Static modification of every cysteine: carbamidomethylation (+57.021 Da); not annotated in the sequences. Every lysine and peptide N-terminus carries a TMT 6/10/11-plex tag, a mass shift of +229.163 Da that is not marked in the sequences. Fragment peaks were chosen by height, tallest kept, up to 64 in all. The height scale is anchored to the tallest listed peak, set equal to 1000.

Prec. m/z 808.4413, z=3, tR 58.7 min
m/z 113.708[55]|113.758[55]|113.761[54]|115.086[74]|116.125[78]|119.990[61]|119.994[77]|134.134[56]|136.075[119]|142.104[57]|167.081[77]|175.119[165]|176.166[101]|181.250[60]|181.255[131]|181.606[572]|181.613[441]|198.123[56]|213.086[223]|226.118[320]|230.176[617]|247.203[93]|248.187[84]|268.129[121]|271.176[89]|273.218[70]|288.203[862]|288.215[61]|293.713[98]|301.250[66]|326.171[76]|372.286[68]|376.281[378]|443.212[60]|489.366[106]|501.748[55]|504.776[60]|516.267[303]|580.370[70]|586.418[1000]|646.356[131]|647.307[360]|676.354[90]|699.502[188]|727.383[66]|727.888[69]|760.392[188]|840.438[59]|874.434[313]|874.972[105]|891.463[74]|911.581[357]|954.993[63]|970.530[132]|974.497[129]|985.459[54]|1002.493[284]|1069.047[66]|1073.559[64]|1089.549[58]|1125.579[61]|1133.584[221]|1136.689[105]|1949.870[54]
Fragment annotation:
376.281 y1
489.366 y2
586.418 y3
293.713 y3(2+)
699.502 y4
911.581 y6
1136.689 y8
516.267 b3
647.307 b4
760.392 b5
874.434 b6
1002.493 b7
985.459 b7-NH3
974.497 a7
ID: NGDMLNQPSTPQPDIPLK
Conf.: 99%
Close rivals: none in contention
Modified residues: only the fixed ones
Monoisotopic mass: 2422.2932 Da
Error: +3.7 ppm
Bonds covered: 11 of 17
Taxon: Escherichia coli
Precursor neutral mass: 2422.302 Da
Order taken from the database: N1-D3, P8-T10, P11-Q12, P13-D14

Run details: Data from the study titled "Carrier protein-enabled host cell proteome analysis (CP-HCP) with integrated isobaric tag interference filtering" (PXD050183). Organism(s): Escherichia coli. Sample details: strain: DH5-alpha; material: cell lysate digest; medium: LB broth. Enzyme: trypsin. Acquisition details: instrument Orbitrap Fusion, fragmentation HCD.